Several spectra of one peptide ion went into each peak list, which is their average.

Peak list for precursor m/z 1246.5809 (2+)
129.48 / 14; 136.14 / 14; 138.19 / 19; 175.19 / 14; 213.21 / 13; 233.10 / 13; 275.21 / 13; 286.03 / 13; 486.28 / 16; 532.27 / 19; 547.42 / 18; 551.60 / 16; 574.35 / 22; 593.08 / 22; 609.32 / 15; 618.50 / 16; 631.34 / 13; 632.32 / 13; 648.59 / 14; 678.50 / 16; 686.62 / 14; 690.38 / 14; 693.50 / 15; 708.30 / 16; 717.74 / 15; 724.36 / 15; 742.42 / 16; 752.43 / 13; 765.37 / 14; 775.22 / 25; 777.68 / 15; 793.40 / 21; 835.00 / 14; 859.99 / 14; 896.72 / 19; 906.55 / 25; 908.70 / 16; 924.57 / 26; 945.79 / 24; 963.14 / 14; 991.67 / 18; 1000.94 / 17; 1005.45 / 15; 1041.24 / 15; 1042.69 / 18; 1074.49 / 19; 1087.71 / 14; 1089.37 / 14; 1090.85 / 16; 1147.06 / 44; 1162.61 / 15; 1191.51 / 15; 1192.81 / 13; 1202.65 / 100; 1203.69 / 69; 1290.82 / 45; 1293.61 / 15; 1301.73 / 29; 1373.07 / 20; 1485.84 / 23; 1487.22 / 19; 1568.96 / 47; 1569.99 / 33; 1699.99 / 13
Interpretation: EAPHDGADMPAVVPVC[+57.0215]EVAAGGSQK 0.90
Molecular formula: C104H166N30O37S2; Intensity explained: 44%; Residues whose order the peaks leave open: E1-A7, P10-V12, P14-V18, A20-S23, Q24-K25
Assignments:
275.21: y2
532.27: b5-H2O
547.42: y6
593.08: y12-H2O++
618.50: y7
678.50: b7
765.37: a8
793.40: b8
906.55: b9-H2O
924.57: b9
1074.49: b11-H2O
1087.71: y11-H2O
1191.51: b12
1202.65: y12
1203.69: y12 13C
1290.82: b13
1301.73: y13
1568.96: y16
1569.99: y16 13C
1699.99: y17

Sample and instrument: Organism(s): Zea mays. Method used for fragmentation: HCD. Fragment masses are of low resolution, good to about 0.5 m/z.